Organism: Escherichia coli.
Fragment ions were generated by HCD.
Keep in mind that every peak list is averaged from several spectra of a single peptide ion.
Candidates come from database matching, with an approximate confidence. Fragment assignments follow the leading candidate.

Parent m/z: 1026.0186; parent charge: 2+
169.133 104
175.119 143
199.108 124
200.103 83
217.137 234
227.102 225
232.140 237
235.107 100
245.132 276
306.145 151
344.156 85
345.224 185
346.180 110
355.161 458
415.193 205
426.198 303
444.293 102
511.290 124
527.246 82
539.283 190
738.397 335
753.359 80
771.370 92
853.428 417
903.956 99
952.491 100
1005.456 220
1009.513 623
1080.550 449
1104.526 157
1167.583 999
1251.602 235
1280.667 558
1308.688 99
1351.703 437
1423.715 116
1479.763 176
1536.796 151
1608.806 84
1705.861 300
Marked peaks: y1 +R 175.12, y2 +G 232.14, y3 +I 345.22, y4 +V 444.29, y6 +YM 738.40, y7 +D 853.43, y8 +V 952.49, y9 +G 1009.51, y10 +A 1080.55, y11 +S 1167.58, y12 +L 1280.67, y13 +A 1351.70, y14 +Q 1479.76, y15 +E 1608.81, y16 +P 1705.86, y17(2+) +T 903.96, b2 +IM 245.13, b3 +T 346.18, b7 771.37, b7-H2O 753.36, a2 217.14, internal TP 199.11, internal QA 200.10, internal PE 227.10, internal PEQ 355.16, internal PEQA 426.20, internal PEQAL 539.28
Best match: IMTPEQALSAGVDYMVIGR (confidence 0.99)
Chemical formula: C89H147N23O28S2 | Theoretical neutral mass: 2050.0227 Da | Share of listed intensity explained: 80% | Species: Escherichia coli | Order not fixed by the main ion series: I1-M2, Y14-M15